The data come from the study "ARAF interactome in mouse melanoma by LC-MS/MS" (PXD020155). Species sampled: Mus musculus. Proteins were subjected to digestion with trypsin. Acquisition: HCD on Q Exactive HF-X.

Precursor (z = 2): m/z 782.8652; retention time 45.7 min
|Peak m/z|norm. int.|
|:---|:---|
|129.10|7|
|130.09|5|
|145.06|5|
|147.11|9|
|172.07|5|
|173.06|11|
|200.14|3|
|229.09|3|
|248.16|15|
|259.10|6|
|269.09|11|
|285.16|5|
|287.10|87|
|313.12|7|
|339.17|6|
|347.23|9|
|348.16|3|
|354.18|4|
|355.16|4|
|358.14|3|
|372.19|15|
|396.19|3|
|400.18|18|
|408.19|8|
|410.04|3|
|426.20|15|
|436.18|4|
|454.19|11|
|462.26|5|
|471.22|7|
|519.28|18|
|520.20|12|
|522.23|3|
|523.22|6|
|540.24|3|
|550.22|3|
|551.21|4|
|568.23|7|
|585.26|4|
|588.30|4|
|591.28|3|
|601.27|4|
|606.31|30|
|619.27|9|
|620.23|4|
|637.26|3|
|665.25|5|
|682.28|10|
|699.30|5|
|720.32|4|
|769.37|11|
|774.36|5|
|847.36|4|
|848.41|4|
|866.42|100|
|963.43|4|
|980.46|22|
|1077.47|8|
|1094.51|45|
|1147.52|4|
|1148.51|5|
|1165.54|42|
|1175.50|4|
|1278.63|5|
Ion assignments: 129.10 [y1-H2O]; 130.09 [y1-NH3]; 145.06 [a2]; 147.11 [y1]; 172.07 [internal GN]; 173.06 [b2]; 229.09 [internal NN]; 248.16 [y2]; 259.10 [a3]; 269.09 [b3-H2O]; 285.16 [internal GNL]; 287.10 [b3]; 347.23 [y3]; 372.19 [a4]; 400.18 [b4]; 454.19 [b5-NH3]; 462.26 [y4]; 471.22 [b5]; 519.28 [y5]; 520.20 [internal PYSGD]; 568.23 [b6-NH3]; 585.26 [b6]; 588.30 [y6-H2O]; 606.31 [y6]; 619.27 [internal PYSGDV]; 682.28 [b7-NH3]; 699.30 [b7]; 769.37 [y7]; 774.36 [parent-NH3^2]; 848.41 [y8-H2O]; 866.42 [y8]; 963.43 [y9-NH3]; 980.46 [y9]; 1077.47 [y10-NH3]; 1094.51 [y10]; 1148.51 [y11-NH3]; 1165.54 [y11]; 1278.63 [y12]
Call: DGNLANNPYSGDVTK
How sure: 0.99
Formula: C65H101N19O26; Monoisotopic mass: 1563.7165 Da; Precursor mass error: -0.4 ppm; Cleavages seen: 13 of 14; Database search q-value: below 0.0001; Protein match: Ubiquitin-associated protein 2 (Ubap2, Q91VX2); Measured neutral mass: 1563.716 Da; Residues whose order the peaks leave open: D1-G2